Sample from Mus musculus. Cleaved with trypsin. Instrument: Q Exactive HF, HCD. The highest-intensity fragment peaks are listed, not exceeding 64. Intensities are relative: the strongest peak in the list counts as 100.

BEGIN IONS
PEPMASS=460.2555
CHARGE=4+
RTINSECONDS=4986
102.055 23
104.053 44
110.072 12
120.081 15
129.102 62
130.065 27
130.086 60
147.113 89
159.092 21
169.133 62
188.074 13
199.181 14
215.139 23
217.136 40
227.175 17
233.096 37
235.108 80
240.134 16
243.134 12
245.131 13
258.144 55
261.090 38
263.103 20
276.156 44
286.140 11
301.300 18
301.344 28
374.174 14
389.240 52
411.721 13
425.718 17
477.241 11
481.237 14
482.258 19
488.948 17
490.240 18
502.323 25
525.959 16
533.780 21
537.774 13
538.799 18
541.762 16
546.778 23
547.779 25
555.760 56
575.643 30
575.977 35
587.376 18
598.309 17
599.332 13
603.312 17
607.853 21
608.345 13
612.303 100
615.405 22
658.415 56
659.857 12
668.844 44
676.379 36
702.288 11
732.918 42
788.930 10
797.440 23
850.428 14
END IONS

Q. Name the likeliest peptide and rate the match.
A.
* LMELHRQWELLLEK 99%

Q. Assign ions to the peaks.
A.
  102.06 immonium E
  104.05 immonium M
  110.07 immonium H
  129.10 y1-H2O
  130.09 y1-NH3
  147.11 y1
  159.09 immonium W
  199.18 internal-LL-CO
  215.14 internal-EL-CO
  217.14 a2
  227.18 internal-LL
  233.10 internal-ME-CO
  243.13 internal-EL
  245.13 b2
  258.14 y2-H2O
  261.09 internal-ME
  276.16 y2
  374.17 b3
  389.24 y3
  488.95 y11^3
  502.32 y4
  547.78 b8^2
  575.64 y13^3
  575.98 y13^3 M+1
  599.33 y9-NH3^2
  607.85 y9^2
  612.30 b9^2
  615.41 y5
  668.84 b10^2
  676.38 y10^2
  732.92 y11^2
  788.93 y12-NH3^2
  797.44 y12^2

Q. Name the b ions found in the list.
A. b2, b3, b8, b9 and b10.

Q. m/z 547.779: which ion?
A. Identity of m/z 547.779: b8^2 - the first 8 residues (LMELHRQW), charge 2+.